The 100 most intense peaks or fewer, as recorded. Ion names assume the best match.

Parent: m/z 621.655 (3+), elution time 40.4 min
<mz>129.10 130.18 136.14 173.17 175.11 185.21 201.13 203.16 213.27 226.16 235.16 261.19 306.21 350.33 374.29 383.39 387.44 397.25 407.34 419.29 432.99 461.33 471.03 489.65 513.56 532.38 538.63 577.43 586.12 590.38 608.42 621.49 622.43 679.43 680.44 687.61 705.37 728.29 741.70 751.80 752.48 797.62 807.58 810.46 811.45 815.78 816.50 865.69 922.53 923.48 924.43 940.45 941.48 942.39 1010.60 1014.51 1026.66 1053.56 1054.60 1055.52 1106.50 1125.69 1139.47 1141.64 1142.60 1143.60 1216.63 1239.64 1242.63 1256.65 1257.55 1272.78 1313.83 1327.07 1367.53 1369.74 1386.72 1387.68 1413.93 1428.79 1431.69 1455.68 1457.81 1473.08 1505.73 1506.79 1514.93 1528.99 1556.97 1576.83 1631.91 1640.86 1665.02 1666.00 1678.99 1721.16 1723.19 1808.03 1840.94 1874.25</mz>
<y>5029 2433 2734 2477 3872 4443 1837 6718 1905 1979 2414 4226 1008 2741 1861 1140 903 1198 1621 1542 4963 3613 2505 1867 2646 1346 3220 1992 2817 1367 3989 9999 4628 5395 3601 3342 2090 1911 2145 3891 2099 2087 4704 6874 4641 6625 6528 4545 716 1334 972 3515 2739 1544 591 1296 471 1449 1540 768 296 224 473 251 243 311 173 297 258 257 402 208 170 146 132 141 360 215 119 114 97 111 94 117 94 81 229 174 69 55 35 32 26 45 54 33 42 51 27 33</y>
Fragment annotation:
261.19 → y2 +NK
374.29 → y3 +I
461.33 → y4 +S
608.42 → y5 +F
679.43 → y6 +A
810.46 → y7 +M
923.48 → y8 +I
1054.60 → y9 +M
1256.65 → y11 +SD
213.27 → b2 +VI
350.33 → b3 +H
940.45 → b8
471.03 → b8++
1053.56 → b9 +I
419.29 → b11+++ +MA
129.10 → y1-H2O
1239.64 → y11-NH3
922.53 → b8-H2O
185.21 → a2
590.38 → b5-NH3 or y5-H2O
811.45 → y7 M+1
924.43 → y8 M+1
1055.52 → y9 M+1
Proposed sequence: VIHKESDMIMAFSINK (very strong, 99%)
Modified residues: none; Bonds covered: 11 of 15; Protein's organism: Mus musculus; Order not fixed by the main ion series: V1-I2, K4-E5, S6-D7, N15-K16

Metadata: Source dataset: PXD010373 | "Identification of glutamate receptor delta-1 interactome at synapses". organism=Mus musculus. Sample conditions: strain: Swiss; material: brain synaptic membrane fraction; time: postnatal day 15; extract: immunoprecipitation, on-bead tryptic digest. Protein cleavage by trypsin. MS2 spectra: HCD, acquired on Orbitrap Fusion Lumos. Low-resolution MS/MS; allow 0.5 m/z on fragment masses.